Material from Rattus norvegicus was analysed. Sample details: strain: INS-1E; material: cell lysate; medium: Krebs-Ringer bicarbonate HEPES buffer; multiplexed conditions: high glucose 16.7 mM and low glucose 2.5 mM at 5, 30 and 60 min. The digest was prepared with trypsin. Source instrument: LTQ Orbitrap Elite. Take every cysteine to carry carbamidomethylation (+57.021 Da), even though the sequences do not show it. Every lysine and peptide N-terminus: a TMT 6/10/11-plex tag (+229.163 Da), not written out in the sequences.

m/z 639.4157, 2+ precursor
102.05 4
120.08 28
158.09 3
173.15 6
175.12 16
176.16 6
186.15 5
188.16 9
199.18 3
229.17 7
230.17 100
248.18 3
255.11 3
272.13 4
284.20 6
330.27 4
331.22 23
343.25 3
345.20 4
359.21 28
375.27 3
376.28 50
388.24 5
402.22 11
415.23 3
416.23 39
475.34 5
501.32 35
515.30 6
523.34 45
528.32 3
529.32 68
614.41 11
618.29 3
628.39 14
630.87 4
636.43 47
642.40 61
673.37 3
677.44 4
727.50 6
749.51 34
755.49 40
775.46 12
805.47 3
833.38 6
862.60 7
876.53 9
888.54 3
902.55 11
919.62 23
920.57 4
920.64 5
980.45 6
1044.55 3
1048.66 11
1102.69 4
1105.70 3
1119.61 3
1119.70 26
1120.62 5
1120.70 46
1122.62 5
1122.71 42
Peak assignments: 376.28 = y1 +K, 523.34 = y2 +F, 636.43 = y3 +L, 749.51 = y4 +I, 862.60 = y5 +I, 919.62 = y6 +G, 359.21 = b1 +E, 416.23 = b2 +G, 529.32 = b3 +I, 642.40 = b4 +I, 755.49 = b5 +L, 902.55 = b6 +F, 331.22 = a1, 388.24 = a2, 501.32 = a3, 614.41 = a4, 727.50 = a5, 284.20 = int GII, 102.05 = Imm-E, 120.08 = Imm-F, 230.17 = whole tag
Suggested sequence: EGIILFK
Conf.: 0.99
Mods: only the fixed ones
Chemical formula: C56[13C]8H106N10[15N]2O14
Precursor error: +0.6 ppm
Explained intensity: 67%
Backbone bonds with an ion: 6 of 6